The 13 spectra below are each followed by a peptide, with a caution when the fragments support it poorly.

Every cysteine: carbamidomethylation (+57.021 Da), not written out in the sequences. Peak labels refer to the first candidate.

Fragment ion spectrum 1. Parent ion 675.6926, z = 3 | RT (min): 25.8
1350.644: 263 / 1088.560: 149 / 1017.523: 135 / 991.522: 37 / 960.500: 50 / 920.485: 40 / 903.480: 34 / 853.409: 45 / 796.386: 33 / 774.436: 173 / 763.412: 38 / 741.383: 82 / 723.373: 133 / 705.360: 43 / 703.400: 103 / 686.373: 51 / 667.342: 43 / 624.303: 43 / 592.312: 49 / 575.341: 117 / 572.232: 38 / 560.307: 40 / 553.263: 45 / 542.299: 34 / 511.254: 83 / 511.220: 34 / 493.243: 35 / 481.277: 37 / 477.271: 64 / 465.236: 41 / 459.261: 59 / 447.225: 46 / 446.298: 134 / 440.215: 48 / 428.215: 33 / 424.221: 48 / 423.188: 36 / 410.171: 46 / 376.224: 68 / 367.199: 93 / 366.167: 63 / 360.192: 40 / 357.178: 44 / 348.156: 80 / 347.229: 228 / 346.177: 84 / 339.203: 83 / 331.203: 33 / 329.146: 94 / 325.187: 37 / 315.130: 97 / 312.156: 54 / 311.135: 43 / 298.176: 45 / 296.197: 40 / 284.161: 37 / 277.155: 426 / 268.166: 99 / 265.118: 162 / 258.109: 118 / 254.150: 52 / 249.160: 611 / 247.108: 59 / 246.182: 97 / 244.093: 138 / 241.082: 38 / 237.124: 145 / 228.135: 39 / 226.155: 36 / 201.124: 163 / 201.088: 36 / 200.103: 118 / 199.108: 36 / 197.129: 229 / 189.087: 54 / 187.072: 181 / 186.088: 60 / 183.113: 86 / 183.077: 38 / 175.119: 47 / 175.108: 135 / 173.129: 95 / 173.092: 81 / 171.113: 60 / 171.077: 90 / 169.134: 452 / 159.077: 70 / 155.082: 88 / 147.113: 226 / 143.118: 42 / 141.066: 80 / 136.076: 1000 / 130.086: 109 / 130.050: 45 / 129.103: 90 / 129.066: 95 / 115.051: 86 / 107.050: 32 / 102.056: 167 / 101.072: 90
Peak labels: {"imm Q": 101.072, "imm E": 102.056, "int GG": 115.051, "int AG": 129.066, "y1-H2O": 129.103, "y1-NH3": 130.086, "imm Y": 136.076, "int VA-CO": 143.118, "y1": 147.113, "int GE-CO": 159.077, "int PV-CO": 169.134, "int VA": 171.113, "int EA-CO": 173.092, "int VT-CO": 173.129, "int EA-H2O": 183.077, "int VT-H2O": 183.113, "int AGG": 186.088, "int GE": 187.072, "int PV": 197.129, "int TP": 199.108, "int AQ": 200.103, "int EA": 201.088, "int VT": 201.124, "int VAG": 228.135, "int TY-CO": 237.124, "int GGE": 244.093, "y2": 246.182, "int TY-H2O": 247.108, "a2": 249.160, "int QE": 258.109, "int TY": 265.118, "int PVA": 268.166, "b2": 277.155, "int TPV": 298.176, "int EAQ-H2O": 311.135, "int AGGE": 315.130, "int PVAG": 325.187, "int EAQ": 329.146, "y3": 347.229, "int TYT-H2O": 348.156, "int QEV": 357.178, "int TYT": 366.167, "b3": 376.224, "int AQEV": 428.215, "y4": 446.298, "b4-H2O": 459.261, "int VTYT": 465.236, "b4": 477.271, "int PVAGGE": 511.254, "y5": 575.341, "y6-NH3": 686.373, "y6": 703.400, "b6-H2O": 723.373, "b6": 741.383, "y7": 774.436, "y8": 903.480, "y9": 960.500, "y10": 1017.523, "y11": 1088.560}
Candidate: YLVTYTPVAGGEAQEVTVK
Estimated confidence: 99%
Other candidates: nothing close

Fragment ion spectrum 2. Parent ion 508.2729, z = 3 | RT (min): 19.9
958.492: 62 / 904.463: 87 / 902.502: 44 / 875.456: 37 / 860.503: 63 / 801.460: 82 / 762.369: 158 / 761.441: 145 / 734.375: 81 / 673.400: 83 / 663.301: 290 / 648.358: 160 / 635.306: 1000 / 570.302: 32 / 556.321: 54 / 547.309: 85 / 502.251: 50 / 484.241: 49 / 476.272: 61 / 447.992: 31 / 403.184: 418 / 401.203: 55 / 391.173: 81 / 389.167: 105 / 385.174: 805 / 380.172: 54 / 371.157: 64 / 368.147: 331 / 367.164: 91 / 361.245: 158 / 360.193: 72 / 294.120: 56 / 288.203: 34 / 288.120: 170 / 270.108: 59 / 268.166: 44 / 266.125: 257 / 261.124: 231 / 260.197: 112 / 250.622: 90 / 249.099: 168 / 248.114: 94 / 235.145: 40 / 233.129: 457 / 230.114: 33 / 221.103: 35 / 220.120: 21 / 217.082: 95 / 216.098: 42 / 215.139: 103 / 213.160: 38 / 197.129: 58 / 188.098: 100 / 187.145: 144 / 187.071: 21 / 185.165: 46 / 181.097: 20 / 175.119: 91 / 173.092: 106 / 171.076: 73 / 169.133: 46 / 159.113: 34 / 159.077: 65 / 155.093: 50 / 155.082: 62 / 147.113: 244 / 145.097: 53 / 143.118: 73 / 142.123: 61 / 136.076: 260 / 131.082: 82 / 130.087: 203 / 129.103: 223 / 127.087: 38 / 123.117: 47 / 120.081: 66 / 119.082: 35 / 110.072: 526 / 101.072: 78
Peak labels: {"imm Q": 101.072, "imm H": 110.072, "y1-H2O": 129.103, "y1-NH3": 130.087, "imm Y": 136.076, "int TA-CO": 145.097, "y1": 147.113, "int TA-H2O": 155.082, "int AD-CO": 159.077, "int TA": 173.092, "int VL-CO": 185.165, "int AD": 187.071, "int LT-CO": 187.145, "int LT-H2O": 197.129, "int VL": 213.160, "int LT": 215.139, "int DT": 217.082, "int PY-CO": 233.129, "b2-H2O": 248.114, "b2-NH3": 249.099, "b4^2": 250.622, "y2": 260.197, "int PY": 261.124, "b2": 266.125, "int TAD-H2O": 270.108, "int TAD": 288.120, "int PYV": 360.193, "y3": 361.245, "b3-H2O": 385.174, "int TADT": 389.167, "int LTAD": 401.203, "b3": 403.184, "y4": 476.272, "y5": 547.309, "a5": 635.306, "y6": 648.358, "b5": 663.301, "a6": 734.375, "y7": 761.441, "b6": 762.369, "y8": 860.503, "b7": 875.456, "b8-H2O": 958.492}
Candidate: HQHPYVLTADTLK
Estimated confidence: 99%
Other candidates: nothing close

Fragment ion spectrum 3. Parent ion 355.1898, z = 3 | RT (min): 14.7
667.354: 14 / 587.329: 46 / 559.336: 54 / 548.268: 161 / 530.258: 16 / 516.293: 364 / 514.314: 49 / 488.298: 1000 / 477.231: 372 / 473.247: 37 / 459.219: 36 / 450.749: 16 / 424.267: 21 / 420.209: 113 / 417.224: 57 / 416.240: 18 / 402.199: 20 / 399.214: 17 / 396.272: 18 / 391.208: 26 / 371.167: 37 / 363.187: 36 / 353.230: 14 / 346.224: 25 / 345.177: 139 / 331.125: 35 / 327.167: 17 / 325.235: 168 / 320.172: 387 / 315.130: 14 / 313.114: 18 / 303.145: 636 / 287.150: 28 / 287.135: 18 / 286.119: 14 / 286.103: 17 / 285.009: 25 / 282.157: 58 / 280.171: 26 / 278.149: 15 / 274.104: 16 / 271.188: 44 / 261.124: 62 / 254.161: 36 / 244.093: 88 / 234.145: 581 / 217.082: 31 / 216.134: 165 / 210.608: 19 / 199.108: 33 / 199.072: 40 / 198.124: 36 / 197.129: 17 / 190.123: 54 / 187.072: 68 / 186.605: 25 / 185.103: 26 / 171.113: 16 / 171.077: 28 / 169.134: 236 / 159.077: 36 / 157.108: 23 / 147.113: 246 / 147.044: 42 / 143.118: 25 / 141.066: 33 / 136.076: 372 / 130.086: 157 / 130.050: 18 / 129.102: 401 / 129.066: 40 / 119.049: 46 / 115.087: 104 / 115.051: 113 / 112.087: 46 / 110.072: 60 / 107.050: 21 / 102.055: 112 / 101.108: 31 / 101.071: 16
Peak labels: {"int AG-CO": 101.071, "imm K": 101.108, "imm E": 102.055, "imm R-NH3": 112.087, "int GG": 115.051, "int AG": 129.066, "y1-H2O": 129.102, "y1-NH3": 130.086, "imm Y": 136.076, "int VA-CO": 143.118, "y1": 147.113, "int GE-CO": 159.077, "int PV-CO": 169.134, "int VA": 171.113, "int GE": 187.072, "int PV": 197.129, "int ES-H2O": 199.072, "y4^2": 210.608, "y2-H2O": 216.134, "int ES": 217.082, "y2": 234.145, "int GGE": 244.093, "int RP": 254.161, "int GES": 274.104, "b2-NH3": 303.145, "int AGGE": 315.130, "b2": 320.172, "int GGES": 331.125, "y3-H2O": 345.177, "int RPV": 353.230, "y3": 363.187, "b3-H2O": 399.214, "y4-H2O": 402.199, "b3": 417.224, "y4": 420.209, "int RPVA": 424.267, "y9^2": 450.749, "y5": 477.231, "a4": 488.298, "b4": 516.293, "y6-H2O": 530.258, "y6": 548.268, "a5": 559.336, "b5": 587.329}
Candidate: YRPVAGGESK
Estimated confidence: 99%
Other candidates: nothing close

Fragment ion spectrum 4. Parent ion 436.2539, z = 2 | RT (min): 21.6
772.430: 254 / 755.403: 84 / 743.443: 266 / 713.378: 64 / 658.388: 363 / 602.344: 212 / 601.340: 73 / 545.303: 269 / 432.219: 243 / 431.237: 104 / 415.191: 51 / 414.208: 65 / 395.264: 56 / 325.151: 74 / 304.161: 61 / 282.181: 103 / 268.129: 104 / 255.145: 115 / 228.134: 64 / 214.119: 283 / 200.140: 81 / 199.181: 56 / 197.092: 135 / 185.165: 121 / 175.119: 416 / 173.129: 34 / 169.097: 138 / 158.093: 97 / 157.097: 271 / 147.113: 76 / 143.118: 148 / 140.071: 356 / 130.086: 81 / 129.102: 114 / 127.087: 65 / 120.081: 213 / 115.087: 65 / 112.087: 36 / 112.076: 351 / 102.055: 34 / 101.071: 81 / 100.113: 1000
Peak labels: {"imm Q": 101.071, "imm E": 102.055, "imm R-NH3": 112.087, "y1-NH3": 158.093, "y1": 175.119, "b2-NH3": 197.092, "b2": 214.119, "y2": 304.161, "y3-H2O": 414.208, "y3-NH3": 415.191, "y3": 432.219, "y4": 545.303, "y5": 658.388, "y6-NH3": 755.403, "y6": 772.430}
Candidate: VNLLQER
Estimated confidence: 50%
Other candidates: VNIIQER (50%)
The sequence fits with Ile and with Leu.

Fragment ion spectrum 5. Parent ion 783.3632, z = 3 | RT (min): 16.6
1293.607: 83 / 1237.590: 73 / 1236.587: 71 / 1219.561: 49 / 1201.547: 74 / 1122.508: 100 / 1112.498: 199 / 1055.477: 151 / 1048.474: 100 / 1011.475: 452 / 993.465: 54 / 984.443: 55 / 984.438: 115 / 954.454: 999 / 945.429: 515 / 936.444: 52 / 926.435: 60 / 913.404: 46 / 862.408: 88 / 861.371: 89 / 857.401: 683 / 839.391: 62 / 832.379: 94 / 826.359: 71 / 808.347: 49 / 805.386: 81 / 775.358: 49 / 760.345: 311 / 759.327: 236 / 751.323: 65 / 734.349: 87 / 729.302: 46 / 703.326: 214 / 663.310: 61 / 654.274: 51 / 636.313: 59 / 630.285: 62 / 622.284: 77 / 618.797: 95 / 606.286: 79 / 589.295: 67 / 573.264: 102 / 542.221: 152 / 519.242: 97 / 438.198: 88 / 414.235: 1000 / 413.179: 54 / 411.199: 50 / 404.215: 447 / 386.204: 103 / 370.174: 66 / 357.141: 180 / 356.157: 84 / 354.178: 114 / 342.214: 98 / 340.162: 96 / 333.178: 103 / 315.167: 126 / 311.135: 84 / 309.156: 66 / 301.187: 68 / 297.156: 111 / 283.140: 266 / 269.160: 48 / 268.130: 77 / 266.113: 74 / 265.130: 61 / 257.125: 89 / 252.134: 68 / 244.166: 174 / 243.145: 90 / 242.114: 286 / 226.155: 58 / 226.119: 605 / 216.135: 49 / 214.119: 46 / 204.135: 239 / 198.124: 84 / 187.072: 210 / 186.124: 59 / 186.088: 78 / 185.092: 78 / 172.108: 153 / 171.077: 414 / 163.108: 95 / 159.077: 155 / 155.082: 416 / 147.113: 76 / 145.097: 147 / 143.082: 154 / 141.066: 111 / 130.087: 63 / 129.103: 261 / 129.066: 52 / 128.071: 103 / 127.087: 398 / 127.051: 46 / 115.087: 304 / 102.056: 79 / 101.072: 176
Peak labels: {"imm Q": 101.072, "imm E": 102.056, "y1-H2O": 129.103, "y1-NH3": 130.087, "y1": 147.113, "a2": 159.077, "y2-H2O": 186.124, "b2": 187.072, "y2": 204.135, "int PGA": 226.119, "int GPS": 242.114, "int GPP": 252.134, "int GAAG": 257.125, "int GPQ": 283.140, "int PGAA": 297.156, "int GPPG": 309.156, "y3-H2O": 315.167, "y3": 333.178, "int GPQG": 340.162, "int AGPQ": 354.178, "y5": 519.242, "b6": 573.264, "y13^2": 618.797, "b7": 630.285, "y7": 703.326, "b8": 759.327, "y8": 760.345, "y9-H2O": 839.391, "y9": 857.401, "b10": 913.404, "y10-H2O": 936.444, "y10": 954.454, "b11": 984.438, "y11-H2O": 993.465, "y11": 1011.475, "b12": 1055.477, "b13": 1112.498, "y12-NH3": 1122.508, "y13-NH3": 1219.561, "y13": 1236.587, "y13 isotope": 1237.590, "y14": 1293.607}
Candidate: GESGNKGEPGAAGPQGPPGPSGEEGK
Estimated confidence: 99%
Other candidates: nothing close

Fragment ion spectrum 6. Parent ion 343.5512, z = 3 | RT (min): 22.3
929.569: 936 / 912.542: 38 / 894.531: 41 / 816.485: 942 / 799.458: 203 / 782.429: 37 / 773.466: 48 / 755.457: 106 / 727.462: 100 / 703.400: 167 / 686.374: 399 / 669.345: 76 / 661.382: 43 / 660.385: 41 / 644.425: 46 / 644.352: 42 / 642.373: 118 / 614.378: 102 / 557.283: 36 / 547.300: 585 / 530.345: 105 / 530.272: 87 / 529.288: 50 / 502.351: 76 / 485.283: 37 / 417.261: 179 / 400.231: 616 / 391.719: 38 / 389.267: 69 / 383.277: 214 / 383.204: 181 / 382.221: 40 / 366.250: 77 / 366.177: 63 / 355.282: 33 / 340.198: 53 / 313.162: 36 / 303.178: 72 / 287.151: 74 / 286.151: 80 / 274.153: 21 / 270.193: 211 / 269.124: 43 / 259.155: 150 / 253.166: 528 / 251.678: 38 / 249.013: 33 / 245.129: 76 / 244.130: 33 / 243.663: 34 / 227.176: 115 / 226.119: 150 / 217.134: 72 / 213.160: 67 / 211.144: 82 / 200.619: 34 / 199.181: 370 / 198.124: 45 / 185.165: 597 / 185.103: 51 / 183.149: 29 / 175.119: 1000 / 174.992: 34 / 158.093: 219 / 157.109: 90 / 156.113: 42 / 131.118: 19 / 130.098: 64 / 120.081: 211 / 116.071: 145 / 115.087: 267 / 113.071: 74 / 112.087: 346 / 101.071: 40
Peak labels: {"imm Q": 101.071, "imm R-NH3": 112.087, "imm F": 120.081, "y1-H2O": 157.109, "y1-NH3": 158.093, "y1": 175.119, "a2": 185.165, "int PQ-CO": 198.124, "int LL-CO": 199.181, "y3^2": 200.619, "b2": 213.160, "int FP-CO": 217.134, "int PQ": 226.119, "int LL": 227.176, "int FP": 245.129, "int LR": 270.193, "y4^2": 274.153, "y2-NH3": 286.151, "y2": 303.178, "y3-H2O": 382.221, "y3-NH3": 383.204, "int LLR": 383.277, "y3": 400.231, "int LRF": 417.261, "y4-H2O": 529.288, "y4-NH3": 530.272, "int LLRF": 530.345, "y4": 547.300, "y5-NH3": 686.374, "y5": 703.400, "y6-NH3": 799.458, "y6": 816.485, "y7-NH3": 912.542, "y7": 929.569}
Candidate: VLLRFPQR
Estimated confidence: 99%
Other candidates: nothing close

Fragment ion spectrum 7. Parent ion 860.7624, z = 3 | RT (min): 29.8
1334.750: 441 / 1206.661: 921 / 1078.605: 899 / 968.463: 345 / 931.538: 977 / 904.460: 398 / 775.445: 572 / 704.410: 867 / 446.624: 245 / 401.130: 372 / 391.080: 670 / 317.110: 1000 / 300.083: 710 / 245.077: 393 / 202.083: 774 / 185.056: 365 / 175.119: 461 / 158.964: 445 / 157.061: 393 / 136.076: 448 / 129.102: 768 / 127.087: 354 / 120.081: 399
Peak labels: {"imm F": 120.081, "y1": 175.119, "b2-NH3": 185.056, "b2": 202.083, "int DE": 245.077, "b3-NH3": 300.083, "b3": 317.110, "y6": 704.410, "y7": 775.445, "y9": 931.538, "y10": 1078.605, "y11": 1206.661, "y12": 1334.750}
Candidate: SNDEVDDSAAELKQFGVAPFTIAR
Estimated confidence: 90%
Other candidates: nothing close

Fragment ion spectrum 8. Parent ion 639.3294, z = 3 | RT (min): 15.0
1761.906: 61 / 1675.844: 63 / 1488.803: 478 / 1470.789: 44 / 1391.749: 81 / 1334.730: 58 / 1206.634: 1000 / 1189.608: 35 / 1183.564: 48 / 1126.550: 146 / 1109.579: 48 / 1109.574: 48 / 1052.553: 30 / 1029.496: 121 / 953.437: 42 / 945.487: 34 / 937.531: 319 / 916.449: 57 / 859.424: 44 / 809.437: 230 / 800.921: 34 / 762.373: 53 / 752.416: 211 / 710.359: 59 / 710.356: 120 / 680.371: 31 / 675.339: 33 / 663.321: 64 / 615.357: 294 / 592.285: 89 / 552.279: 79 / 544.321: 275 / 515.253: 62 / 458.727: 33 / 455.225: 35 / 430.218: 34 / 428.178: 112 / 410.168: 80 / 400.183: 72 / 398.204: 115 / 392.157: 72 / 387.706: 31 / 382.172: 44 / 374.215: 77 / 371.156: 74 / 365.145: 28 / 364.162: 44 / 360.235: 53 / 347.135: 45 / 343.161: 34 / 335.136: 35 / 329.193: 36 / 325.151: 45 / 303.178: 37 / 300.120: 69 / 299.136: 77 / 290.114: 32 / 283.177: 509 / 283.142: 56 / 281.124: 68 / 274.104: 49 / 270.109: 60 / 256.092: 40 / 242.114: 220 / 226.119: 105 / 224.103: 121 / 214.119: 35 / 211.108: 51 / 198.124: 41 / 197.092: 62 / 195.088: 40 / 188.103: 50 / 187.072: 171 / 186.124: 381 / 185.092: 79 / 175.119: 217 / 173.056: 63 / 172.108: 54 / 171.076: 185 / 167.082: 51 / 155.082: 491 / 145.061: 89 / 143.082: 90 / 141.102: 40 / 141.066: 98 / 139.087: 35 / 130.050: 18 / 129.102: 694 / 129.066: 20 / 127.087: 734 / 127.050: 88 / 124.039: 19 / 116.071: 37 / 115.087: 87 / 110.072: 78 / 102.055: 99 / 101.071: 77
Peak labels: {"int AG-CO": 101.071, "imm E": 102.055, "imm H": 110.072, "int SG-H2O": 127.050, "a2": 127.087, "int AG": 129.066, "int SG": 145.061, "b2": 155.082, "int PS-H2O": 167.082, "int GD": 173.056, "y1": 175.119, "int PS": 185.092, "int GK": 186.124, "int GE": 187.072, "int GH": 195.088, "a3": 214.119, "b3-H2O": 224.103, "b3": 242.114, "int SGE-H2O": 256.092, "int PGD": 270.109, "int SGE": 274.104, "b4-H2O": 281.124, "int PGK": 283.177, "b4": 299.136, "y3": 303.178, "int PSGE": 371.156, "y4": 374.215, "int KPGD": 398.204, "a5": 400.183, "b5-H2O": 410.168, "b5": 428.178, "int PGDKG": 455.225, "y6": 544.321, "int PGKPGD": 552.279, "int PGDKGH": 592.285, "y7": 615.357, "y8": 752.416, "y17-NH3^2": 800.921, "y9": 809.437, "y10": 937.531, "y11": 1052.553, "y12": 1109.579, "y13-NH3": 1189.608, "y13": 1206.634, "y14": 1334.730, "y15": 1391.749, "y16-H2O": 1470.789, "y16": 1488.803, "y19": 1761.906}
Candidate: GPSGEPGKPGDKGHAGLAGAR
Estimated confidence: 99%
Other candidates: nothing close

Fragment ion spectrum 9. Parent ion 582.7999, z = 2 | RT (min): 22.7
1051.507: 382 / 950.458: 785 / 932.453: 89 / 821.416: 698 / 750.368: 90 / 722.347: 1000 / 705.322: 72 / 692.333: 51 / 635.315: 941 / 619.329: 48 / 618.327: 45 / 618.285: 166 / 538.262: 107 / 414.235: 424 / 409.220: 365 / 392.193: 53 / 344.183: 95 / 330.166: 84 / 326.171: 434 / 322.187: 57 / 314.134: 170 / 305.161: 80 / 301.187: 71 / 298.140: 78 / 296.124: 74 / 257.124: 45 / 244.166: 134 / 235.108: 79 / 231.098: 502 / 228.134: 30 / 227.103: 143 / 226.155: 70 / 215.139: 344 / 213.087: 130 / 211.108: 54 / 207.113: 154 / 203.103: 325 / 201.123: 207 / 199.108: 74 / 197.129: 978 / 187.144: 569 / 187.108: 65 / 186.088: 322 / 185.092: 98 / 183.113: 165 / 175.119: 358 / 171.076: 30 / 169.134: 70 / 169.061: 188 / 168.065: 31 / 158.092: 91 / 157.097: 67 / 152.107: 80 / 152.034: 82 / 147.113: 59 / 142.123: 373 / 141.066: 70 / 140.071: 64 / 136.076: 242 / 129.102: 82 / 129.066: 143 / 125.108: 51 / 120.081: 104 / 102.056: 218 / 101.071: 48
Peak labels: {"imm E": 102.056, "imm F": 120.081, "int SP-CO": 157.097, "y1-NH3": 158.092, "y1": 175.119, "int SP": 185.092, "int VS": 187.108, "a2": 187.144, "b2-H2O": 197.129, "int PE-CO": 199.108, "int TE-CO": 203.103, "int SF-CO": 207.113, "int TE-H2O": 213.087, "b2": 215.139, "int PE": 227.103, "int TE": 231.098, "int SF": 235.108, "int SPE-H2O": 296.124, "y2-NH3": 305.161, "int SPE": 314.134, "y2": 322.187, "b3-H2O": 326.171, "int TEV": 330.166, "b3": 344.183, "y3-NH3": 392.193, "y3": 409.220, "y4": 538.262, "y5-NH3": 618.285, "y5": 635.315, "y6-NH3": 705.322, "y6": 722.347, "y7": 821.416, "y8-H2O": 932.453, "y8": 950.458, "y9": 1051.507}
Candidate: ITEVSPESFR
Estimated confidence: 99%
Other candidates: nothing close

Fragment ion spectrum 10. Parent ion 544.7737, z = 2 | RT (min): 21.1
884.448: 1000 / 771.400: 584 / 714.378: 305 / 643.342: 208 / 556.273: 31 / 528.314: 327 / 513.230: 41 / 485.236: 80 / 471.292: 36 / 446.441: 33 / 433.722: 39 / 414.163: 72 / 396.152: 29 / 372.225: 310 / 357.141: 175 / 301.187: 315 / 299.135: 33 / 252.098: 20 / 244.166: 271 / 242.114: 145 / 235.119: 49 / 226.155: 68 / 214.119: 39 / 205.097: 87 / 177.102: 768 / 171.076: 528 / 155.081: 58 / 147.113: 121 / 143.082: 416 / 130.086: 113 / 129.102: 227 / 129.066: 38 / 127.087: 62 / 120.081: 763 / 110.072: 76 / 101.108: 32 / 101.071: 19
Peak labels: no ion series assigned
Candidate: not identified

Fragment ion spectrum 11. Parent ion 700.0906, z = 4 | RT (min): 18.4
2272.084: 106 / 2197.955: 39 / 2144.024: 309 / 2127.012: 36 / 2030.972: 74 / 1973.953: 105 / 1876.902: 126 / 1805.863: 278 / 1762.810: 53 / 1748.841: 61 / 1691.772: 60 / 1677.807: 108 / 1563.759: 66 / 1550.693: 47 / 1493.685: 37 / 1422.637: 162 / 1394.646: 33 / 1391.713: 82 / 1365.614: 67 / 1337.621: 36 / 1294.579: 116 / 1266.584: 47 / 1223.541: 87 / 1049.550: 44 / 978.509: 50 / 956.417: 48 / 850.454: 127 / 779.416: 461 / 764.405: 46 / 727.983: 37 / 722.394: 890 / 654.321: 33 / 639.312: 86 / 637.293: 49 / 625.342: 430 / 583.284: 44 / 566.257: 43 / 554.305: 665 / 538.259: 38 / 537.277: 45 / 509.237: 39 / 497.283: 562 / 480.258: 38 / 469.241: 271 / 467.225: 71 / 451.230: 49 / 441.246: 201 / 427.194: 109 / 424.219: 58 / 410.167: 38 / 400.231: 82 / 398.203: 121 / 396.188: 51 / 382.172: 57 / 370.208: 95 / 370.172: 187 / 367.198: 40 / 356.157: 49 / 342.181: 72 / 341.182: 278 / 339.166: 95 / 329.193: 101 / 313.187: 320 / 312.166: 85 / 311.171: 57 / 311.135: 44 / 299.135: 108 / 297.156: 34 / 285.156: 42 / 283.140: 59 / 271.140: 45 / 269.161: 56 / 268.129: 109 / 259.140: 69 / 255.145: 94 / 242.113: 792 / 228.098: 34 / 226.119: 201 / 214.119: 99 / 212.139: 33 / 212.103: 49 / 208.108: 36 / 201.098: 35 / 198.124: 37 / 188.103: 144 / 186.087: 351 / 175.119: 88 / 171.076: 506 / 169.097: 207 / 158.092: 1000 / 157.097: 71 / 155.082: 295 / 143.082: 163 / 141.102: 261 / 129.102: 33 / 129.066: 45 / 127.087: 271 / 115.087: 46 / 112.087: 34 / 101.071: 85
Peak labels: no ion series assigned
Candidate: unassigned

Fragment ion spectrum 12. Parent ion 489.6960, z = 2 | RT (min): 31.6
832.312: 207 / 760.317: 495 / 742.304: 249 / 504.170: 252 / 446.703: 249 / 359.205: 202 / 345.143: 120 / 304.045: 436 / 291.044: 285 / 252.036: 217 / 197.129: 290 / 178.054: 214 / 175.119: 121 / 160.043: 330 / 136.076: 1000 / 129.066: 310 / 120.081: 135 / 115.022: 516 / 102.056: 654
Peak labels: no ion series assigned
Candidate: not identified

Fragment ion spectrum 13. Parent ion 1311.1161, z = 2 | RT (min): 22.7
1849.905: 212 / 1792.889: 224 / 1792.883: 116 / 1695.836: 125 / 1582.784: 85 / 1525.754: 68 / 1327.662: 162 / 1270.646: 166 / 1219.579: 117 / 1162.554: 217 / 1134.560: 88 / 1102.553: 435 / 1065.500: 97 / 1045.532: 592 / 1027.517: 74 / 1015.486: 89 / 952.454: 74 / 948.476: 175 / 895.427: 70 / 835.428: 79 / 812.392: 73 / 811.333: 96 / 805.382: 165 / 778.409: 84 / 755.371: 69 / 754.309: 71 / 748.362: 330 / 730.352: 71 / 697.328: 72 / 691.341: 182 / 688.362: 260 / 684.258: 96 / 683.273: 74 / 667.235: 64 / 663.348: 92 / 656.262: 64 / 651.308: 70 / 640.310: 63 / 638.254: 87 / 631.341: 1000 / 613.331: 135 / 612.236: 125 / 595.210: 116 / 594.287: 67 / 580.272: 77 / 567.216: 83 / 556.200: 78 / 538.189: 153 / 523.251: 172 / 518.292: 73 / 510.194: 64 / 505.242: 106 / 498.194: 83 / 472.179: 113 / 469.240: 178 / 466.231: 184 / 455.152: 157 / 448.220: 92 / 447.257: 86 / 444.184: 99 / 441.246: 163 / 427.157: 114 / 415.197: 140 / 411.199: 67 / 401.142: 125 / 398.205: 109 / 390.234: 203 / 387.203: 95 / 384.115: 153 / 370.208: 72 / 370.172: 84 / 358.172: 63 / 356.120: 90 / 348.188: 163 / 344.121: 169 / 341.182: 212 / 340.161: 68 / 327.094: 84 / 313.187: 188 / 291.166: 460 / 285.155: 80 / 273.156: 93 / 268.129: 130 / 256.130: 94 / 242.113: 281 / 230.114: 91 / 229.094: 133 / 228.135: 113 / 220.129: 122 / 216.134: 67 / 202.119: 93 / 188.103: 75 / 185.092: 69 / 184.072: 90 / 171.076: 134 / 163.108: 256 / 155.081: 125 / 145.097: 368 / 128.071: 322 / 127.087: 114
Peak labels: no ion series assigned
Candidate: no peptide assigned

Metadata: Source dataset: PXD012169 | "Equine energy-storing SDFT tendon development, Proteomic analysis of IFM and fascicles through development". The sample under study is from Equus caballus. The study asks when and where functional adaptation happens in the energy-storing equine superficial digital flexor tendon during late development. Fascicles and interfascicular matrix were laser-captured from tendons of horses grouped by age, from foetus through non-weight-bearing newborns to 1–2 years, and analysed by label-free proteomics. Digest: trypsin. Which instrument? Q Exactive.